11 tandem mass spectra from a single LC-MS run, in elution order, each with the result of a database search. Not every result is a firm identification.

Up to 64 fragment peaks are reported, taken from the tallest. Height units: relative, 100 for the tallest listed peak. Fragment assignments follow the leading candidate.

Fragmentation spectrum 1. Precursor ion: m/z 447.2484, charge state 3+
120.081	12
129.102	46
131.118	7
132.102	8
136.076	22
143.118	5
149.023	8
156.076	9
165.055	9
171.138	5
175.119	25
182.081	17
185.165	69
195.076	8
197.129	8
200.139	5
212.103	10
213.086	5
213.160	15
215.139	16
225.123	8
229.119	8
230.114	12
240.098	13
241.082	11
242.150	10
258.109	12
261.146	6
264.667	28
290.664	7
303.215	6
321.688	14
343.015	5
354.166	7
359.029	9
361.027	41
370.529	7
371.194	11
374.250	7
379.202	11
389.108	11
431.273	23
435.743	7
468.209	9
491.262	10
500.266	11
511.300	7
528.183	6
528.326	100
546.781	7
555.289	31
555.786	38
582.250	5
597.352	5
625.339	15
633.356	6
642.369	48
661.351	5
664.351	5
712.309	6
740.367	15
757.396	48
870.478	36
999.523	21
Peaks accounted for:
mz,ion
175.119,y1
185.165,a2
200.139,int. AK
212.103,int. NP
213.160,b2
229.119,int. LD
230.114,int. QE-CO
240.098,int. QE-H2O
242.150,int. LQ
258.109,int. QE
264.667,y5++
303.215,y2
321.688,y6++
371.194,int. LQE
374.250,y3
379.202,y7++
431.273,y4
435.743,y8++
491.262,y9-H2O++
500.266,y9++
511.300,y5-NH3
528.326,y5
555.289,y10-H2O++
555.786,y10-NH3++
625.339,y6-NH3
642.369,y6
740.367,y7-NH3
757.396,y7
870.478,y8
999.523,y9
Putative peptide: VLQELDNPGAKR
Certainty: 0.99
Intensity explained: 65%

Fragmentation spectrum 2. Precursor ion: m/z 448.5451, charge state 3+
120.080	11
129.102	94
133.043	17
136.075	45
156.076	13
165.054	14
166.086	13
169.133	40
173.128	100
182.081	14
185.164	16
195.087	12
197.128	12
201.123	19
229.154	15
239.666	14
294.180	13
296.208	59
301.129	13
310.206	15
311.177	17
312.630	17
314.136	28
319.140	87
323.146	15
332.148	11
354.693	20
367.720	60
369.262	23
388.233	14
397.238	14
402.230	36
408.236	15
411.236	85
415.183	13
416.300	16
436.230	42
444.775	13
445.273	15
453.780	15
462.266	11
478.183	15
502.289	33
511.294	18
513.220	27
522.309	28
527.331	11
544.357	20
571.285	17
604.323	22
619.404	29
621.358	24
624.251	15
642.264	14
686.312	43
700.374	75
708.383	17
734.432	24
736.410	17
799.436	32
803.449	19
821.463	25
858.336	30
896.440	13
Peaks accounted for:
mz,ion
133.043,C(cam) immonium
173.128,a2
201.123,b2
229.154,y2
522.309,y4
736.410,y6
896.440,y7
Putative peptide: SLC[+57.0215]SC[+57.0215]DVHRPL
Certainty: 0.75
Close rivals: other (0.25)

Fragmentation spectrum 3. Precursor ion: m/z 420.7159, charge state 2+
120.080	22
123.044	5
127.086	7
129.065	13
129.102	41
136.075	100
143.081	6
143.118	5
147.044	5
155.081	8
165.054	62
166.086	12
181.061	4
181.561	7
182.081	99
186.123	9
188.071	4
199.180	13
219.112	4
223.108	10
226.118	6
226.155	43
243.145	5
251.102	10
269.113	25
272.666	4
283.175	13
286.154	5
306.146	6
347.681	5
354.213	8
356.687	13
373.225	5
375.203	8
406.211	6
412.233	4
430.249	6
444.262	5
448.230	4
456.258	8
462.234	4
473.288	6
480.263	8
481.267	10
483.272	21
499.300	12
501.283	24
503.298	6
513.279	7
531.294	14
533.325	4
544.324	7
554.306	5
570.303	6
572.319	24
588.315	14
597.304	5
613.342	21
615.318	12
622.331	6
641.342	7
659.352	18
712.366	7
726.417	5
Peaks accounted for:
mz,ion
120.080,F immonium
127.086,int. GP-CO
129.065,b2
136.075,Y immonium
155.081,int. GP
182.081,y1
219.112,int. FA
226.118,b3
226.155,int. PK
251.102,y2-H2O
269.113,y2
283.175,int. GPK
306.146,int. FAS
347.681,y6-H2O++
354.213,b4
356.687,y6++
373.225,int. PKF
444.262,int. PKFA
473.288,a5
483.272,b5-H2O
501.283,b5
531.294,int. PKFAS
544.324,a6
554.306,b6-H2O
572.319,b6
597.304,y5-H2O
615.318,y5
641.342,b7-H2O
659.352,b7
712.366,y6
Putative peptide: AGPKFASY
Certainty: 0.99
Intensity explained: 62%

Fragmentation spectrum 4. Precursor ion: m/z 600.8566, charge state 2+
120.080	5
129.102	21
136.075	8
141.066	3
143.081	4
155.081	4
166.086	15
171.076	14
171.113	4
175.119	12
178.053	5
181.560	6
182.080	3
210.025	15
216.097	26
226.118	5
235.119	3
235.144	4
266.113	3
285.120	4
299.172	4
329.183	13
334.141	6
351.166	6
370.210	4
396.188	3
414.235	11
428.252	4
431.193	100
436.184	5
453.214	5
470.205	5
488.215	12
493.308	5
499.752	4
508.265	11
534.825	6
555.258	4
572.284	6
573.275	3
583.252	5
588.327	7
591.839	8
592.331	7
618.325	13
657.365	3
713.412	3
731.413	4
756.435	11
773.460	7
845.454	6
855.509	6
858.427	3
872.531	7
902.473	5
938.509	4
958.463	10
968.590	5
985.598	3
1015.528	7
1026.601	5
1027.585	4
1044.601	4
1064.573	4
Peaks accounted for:
mz,ion
175.119,y1
216.097,b2
329.183,b3
428.252,b4
493.308,y8++
657.365,y5-NH3
756.435,y6-NH3
773.460,y6
855.509,y7-NH3
872.531,y7
968.590,y8-NH3
985.598,y8
1026.601,b9
Putative peptide: SQLVVETIRR
Certainty: 0.85
Close rivals: other (0.15)
Intensity explained: 21%

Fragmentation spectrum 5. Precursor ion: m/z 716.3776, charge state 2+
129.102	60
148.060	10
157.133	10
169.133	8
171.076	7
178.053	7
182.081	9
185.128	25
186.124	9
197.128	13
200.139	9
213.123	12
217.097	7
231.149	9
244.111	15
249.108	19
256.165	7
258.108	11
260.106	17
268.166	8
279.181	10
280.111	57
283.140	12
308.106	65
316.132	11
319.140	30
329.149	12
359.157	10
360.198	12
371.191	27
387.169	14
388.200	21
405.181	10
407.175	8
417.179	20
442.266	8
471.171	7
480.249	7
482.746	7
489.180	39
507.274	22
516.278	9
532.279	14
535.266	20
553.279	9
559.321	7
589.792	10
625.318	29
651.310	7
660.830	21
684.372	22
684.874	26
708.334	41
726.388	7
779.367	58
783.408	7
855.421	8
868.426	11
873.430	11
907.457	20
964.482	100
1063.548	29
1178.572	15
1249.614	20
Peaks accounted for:
mz,ion
148.060,y1
200.139,b2
249.108,y2
279.181,b3-H2O
359.157,y3-H2O
559.321,b5
855.421,y8-H2O
873.430,y8
Putative peptide: AKPVYPGQTLQTE
Certainty: 0.65
Close rivals: other (0.35)

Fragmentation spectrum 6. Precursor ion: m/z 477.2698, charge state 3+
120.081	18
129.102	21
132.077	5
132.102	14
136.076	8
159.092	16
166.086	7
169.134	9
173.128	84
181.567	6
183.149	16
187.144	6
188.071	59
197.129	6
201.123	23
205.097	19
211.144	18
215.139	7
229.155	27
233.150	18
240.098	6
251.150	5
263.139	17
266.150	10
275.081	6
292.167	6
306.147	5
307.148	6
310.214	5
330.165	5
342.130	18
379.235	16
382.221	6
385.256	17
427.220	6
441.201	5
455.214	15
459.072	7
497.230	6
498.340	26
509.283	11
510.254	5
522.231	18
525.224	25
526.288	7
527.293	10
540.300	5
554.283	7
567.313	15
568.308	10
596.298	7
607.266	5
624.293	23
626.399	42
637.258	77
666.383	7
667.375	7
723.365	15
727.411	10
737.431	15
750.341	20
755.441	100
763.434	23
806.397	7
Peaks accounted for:
mz,ion
129.102,y1-H2O
136.076,Y immonium
169.134,a2
197.129,b2
382.221,y6++
441.201,b4
526.288,a5
554.283,b5
567.313,y4
666.383,y5
763.434,y6
Putative peptide: VPEDLLPVYKEK
Certainty: 0.90
Intensity explained: 11%

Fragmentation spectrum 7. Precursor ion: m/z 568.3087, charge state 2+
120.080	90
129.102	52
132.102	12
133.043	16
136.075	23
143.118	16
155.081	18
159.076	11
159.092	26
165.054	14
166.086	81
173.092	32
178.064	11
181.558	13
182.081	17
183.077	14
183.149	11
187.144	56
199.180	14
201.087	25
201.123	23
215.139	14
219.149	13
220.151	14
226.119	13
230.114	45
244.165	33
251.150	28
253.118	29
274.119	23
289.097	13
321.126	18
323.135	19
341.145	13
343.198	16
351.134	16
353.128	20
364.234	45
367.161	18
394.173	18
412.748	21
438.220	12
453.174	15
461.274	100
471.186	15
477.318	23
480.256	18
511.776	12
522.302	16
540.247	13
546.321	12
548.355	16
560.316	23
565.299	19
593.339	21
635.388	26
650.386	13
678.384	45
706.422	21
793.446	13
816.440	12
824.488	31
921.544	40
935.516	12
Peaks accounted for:
mz,ion
173.092,a2
183.077,b2-H2O
201.087,b2
230.114,y2
341.145,b4-H2O
343.198,y3
480.256,y4
593.339,y5
706.422,y6
Putative peptide: EAASAIIHLPN
Certainty: 0.90
Intensity explained: 13%

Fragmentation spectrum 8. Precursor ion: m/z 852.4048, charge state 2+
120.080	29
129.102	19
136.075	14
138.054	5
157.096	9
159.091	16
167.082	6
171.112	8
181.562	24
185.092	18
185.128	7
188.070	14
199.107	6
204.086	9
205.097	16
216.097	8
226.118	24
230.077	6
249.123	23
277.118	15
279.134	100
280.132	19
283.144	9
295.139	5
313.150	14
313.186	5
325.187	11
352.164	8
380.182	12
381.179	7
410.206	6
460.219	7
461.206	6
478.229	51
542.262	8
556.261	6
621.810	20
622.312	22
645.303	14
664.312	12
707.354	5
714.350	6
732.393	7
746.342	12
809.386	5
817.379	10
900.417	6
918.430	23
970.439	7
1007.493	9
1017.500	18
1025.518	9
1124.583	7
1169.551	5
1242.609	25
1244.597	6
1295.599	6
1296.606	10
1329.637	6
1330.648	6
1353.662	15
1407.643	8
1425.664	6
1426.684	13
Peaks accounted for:
mz,ion
120.080,F immonium
230.077,int. DGG
249.123,a2
277.118,b2
295.139,int. SPQ-H2O
313.150,int. SPQ
325.187,int. PQV
410.206,int. PSPQ
461.206,b4
621.810,y12++
622.312,y12++ 13C
645.303,y6
746.342,y7
817.379,y8
900.417,y9-H2O
918.430,y9
1017.500,y10
1242.609,y12
1329.637,y13
1330.648,y13 13C
1426.684,y14
Putative peptide: FEPSPQVTATHDGGFL via the M+1 peak
Certainty: 0.99
Intensity explained: 34%

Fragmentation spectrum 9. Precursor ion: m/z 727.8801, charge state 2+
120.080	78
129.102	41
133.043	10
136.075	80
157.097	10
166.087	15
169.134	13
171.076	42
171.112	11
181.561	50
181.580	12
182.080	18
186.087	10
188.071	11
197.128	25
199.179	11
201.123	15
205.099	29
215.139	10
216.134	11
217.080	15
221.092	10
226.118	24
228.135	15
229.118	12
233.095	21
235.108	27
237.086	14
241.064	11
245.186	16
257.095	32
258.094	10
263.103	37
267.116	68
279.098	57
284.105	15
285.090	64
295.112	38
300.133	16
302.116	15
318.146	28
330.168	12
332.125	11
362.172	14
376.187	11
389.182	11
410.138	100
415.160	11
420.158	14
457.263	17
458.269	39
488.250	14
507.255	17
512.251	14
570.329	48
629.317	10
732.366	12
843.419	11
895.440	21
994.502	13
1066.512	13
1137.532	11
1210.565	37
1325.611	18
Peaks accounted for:
mz,ion
136.075,Y immonium
216.134,b2
245.186,y2
507.255,b5
732.366,b7
895.440,b8
994.502,b9
1210.565,b11
Putative peptide: SKAGYPQYVSEIL
Certainty: 0.90
Intensity explained: 14%

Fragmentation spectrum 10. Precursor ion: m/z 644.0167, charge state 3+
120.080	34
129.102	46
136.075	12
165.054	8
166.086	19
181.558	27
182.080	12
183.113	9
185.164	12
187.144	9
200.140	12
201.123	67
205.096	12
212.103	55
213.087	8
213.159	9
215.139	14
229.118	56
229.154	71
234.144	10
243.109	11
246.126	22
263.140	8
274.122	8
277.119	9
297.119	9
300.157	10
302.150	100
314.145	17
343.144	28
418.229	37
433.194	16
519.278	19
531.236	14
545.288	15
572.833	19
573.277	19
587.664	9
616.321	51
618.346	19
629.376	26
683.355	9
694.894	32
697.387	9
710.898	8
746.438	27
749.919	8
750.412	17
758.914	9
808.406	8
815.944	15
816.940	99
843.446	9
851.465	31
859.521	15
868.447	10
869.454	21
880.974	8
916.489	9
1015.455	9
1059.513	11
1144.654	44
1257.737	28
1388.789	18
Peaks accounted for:
mz,ion
129.102,y1-H2O
201.123,a2
229.118,b2
234.144,y2
300.157,b3
314.145,int. ANQ
418.229,y4
519.278,y5
572.833,y11++
618.346,y6
629.376,y12++
694.894,y13++
697.387,b13-H2O++
746.438,y7
749.919,y14-H2O++
750.412,y14-NH3++
758.914,y14++
815.944,y15++
851.465,y16++
859.521,y8
1144.654,y11
1257.737,y12
1388.789,y13
Putative peptide: VEANQMLGDLIKVTPSSK
Certainty: 0.99
Intensity explained: 41%

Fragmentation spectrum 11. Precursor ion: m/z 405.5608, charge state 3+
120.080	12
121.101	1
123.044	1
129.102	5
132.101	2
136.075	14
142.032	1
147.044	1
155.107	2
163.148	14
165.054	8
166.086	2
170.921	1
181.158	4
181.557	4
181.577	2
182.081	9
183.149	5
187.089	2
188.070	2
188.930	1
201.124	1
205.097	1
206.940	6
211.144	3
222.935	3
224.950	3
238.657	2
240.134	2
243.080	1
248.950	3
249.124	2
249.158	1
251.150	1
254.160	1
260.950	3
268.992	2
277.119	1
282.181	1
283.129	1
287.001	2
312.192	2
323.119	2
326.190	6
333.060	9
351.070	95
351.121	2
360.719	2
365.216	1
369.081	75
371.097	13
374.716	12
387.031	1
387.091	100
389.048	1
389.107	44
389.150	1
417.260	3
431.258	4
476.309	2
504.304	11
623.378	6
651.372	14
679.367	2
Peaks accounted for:
mz,ion
120.080,F immonium
136.075,Y immonium
182.081,y1
254.160,b2
283.129,y2
326.190,b5++
374.716,b6++
431.258,b7++
476.309,a4
504.304,b4
623.378,a5
651.372,b5
Putative peptide: PRIHFPLATY
Certainty: 0.99
Intensity explained: 17%

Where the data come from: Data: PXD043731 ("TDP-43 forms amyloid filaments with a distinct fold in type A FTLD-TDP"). Biological source: Homo sapiens. Sarkosyl-insoluble, pronase-treated TDP-43 filaments dissolved in HFIP, reduced, alkylated, chymotrypsin-digested, STAGE-tip fractionated; nanoLC C18 (HSS T3) on Orbitrap Eclipse, DDA HCD MS2. The protein sample was treated with chymotrypsin for digestion. Peptides were fragmented with HCD and the spectra were recorded on Orbitrap Eclipse.